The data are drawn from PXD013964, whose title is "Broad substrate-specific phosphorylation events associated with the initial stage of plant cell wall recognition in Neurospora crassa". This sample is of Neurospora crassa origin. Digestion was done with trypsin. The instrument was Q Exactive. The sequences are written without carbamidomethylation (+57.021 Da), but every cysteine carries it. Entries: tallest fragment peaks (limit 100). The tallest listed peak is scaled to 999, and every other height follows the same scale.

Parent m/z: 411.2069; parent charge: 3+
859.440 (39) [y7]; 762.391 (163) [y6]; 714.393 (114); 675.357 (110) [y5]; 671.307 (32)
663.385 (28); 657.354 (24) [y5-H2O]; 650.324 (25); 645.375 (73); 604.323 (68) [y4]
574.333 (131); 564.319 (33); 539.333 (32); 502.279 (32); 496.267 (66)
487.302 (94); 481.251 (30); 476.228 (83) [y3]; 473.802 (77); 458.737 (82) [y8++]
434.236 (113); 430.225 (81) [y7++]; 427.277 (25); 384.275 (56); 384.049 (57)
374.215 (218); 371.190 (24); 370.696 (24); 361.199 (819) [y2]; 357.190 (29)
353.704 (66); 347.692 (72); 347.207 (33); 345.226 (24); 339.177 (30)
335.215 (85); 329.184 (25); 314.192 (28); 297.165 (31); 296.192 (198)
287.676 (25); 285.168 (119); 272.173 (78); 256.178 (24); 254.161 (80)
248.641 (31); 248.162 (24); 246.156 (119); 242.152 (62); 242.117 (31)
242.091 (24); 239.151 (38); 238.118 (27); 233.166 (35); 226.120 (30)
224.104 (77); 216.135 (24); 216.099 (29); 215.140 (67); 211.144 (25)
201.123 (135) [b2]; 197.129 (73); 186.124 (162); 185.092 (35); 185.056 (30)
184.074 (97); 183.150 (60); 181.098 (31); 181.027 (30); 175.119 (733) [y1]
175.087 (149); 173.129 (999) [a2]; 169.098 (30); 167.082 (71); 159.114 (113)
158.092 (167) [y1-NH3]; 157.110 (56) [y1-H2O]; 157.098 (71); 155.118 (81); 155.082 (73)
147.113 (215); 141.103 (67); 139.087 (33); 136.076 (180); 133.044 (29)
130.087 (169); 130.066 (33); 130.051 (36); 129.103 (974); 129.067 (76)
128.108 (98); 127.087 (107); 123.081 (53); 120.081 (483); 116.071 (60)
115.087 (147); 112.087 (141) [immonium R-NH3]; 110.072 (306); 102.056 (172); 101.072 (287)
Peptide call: TVDGPSAKDWR
How sure: 0.99
Modified residues: none
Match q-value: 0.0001
Protein: Glyceraldehyde-3-phosphate dehydrogenase (gpd-1, P54118)
Location: 186-196
Protein's organism: Neurospora crassa
Stretches of unproven order: T1-V2